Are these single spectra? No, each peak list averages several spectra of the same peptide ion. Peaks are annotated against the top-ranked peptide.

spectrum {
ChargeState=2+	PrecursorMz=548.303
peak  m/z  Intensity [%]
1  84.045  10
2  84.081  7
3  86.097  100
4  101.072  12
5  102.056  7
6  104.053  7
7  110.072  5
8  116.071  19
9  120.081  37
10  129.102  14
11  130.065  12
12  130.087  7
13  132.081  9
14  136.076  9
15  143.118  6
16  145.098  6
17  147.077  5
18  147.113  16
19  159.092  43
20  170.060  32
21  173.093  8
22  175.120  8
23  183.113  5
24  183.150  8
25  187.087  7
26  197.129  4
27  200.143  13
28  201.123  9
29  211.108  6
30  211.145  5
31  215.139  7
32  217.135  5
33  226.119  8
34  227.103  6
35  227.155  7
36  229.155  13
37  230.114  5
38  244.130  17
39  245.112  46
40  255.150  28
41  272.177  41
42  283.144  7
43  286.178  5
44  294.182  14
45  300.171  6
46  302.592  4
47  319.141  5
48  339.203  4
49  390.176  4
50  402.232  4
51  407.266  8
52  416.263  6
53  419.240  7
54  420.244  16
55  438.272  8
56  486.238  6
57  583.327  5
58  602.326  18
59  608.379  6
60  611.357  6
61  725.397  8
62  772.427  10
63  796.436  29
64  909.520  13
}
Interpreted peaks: 84.08 -> Imm-K-NH3, 86.10 -> Imm-L/I, 120.08 -> Imm-F, 129.10 -> y1-H2O, 130.09 -> y1-NH3, 147.11 -> y1, 159.09 -> Imm-W, 272.18 -> a2, 294.18 -> y2, 300.17 -> b2, 319.14 -> internal NGF, 390.18 -> internal ANGF, 407.27 -> y3, 611.36 -> y5, 725.40 -> y6, 796.44 -> y7, 909.52 -> y8
Proposed sequence: WLANGFLFK (0.99)
PTMs: none
Molecular formula: C56H78N12O11
Theoretical neutral mass: 1094.5913 Da
Order not shown by the fragments: G5-F6

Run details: In terms of species, the sample is from Escherichia coli. The method of fragmentation was HCD.